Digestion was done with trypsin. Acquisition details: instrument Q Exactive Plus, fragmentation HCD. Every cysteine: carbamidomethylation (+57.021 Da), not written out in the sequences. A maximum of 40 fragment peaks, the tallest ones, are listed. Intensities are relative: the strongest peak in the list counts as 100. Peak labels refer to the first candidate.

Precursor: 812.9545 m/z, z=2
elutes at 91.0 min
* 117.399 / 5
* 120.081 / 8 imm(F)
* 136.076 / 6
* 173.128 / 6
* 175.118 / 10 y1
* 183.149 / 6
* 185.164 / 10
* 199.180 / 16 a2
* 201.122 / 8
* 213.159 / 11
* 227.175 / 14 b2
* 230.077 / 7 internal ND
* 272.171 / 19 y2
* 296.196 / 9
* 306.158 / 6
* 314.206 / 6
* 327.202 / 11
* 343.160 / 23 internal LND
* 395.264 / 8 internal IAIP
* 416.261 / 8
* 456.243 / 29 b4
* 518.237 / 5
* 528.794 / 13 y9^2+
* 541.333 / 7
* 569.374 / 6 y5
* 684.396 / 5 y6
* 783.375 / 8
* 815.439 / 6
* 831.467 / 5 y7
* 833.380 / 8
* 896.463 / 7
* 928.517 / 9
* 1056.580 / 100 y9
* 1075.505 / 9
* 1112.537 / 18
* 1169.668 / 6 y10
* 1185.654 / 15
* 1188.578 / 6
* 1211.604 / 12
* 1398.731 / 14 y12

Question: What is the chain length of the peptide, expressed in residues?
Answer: Residue count: 14.

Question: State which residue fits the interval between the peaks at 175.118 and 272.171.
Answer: The separation is 97.053, consistent with proline (P) at residue mass 97.053.

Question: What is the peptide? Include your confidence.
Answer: ILNDLPQFDIAIPR
P(correct): 99%
Alternatives: n/a